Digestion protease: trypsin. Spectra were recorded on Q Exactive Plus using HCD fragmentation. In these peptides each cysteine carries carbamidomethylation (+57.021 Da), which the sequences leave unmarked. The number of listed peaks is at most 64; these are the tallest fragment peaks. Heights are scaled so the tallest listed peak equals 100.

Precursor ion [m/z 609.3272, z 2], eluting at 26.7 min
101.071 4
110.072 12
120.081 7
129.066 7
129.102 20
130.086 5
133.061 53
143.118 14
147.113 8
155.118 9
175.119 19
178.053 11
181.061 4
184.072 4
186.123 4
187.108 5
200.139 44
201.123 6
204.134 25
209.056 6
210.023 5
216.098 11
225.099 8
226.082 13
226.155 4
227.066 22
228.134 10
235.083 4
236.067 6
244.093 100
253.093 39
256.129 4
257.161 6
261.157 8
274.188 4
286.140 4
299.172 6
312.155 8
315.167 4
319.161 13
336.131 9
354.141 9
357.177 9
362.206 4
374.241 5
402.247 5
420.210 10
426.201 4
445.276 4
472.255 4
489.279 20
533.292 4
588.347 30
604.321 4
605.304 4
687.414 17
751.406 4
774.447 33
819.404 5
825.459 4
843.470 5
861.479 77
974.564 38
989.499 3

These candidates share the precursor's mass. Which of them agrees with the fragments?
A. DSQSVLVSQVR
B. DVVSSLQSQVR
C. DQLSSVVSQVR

Result: C, DQLSSVVSQVR.

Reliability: near certain
Peaks accounted for: imm(Q) 101.071; y1 175.119; internal-SV 187.108; internal-QV-CO 200.139; internal-LS 201.123; a2 216.098; b2-H2O 226.082; b2-NH3 227.066; internal-QV 228.134; b2 244.093; y2-NH3 257.161; y2 274.188; internal-VSQ 315.167; b3 357.177; y3 402.247; b4-H2O 426.201; y4-NH3 472.255; y4 489.279; y5 588.347; y6 687.414; y7 774.447; y8-H2O 843.470; y8 861.479; y9 974.564
Apparently also in the isolation window: DHTLFALTDGK (2+), giving y1 147.113; y2 204.134; b2 253.093; y3 319.161; b3 354.141; y4 420.210; y5 533.292